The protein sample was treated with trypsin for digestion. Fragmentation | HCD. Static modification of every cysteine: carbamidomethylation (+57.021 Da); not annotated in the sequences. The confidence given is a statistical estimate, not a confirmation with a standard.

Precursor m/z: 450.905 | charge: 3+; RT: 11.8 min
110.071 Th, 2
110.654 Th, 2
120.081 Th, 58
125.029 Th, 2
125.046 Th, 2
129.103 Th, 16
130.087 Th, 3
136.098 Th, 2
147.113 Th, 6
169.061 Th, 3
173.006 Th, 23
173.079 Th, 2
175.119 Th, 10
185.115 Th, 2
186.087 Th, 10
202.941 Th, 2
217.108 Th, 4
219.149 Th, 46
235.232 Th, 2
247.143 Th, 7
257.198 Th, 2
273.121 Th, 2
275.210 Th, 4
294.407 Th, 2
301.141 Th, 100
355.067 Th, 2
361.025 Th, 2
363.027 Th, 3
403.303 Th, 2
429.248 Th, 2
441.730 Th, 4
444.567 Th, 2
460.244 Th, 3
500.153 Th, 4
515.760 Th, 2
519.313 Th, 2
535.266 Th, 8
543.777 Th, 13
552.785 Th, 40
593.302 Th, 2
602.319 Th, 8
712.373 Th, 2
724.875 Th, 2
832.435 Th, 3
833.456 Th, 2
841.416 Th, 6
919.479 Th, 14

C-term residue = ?
Lysine, symbol K.

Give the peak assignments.
120.081 imm F, 219.149 a2, 552.785 y10²⁺, 129.103 y1-H2O, 919.479 y8, 543.777 y10-H2O²⁺, 186.087 GQ internal, 602.319 y11²⁺, 247.143 b2, 147.113 y1, 275.210 y2, 460.244 y8²⁺, 130.087 y1-NH3, 403.303 y3, 273.121 GQS internal, 515.760 y9-NH3²⁺, 257.198 y2-H2O

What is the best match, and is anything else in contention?
FVGQSGQEDKKK
Probability: 99%
Other possibilities: -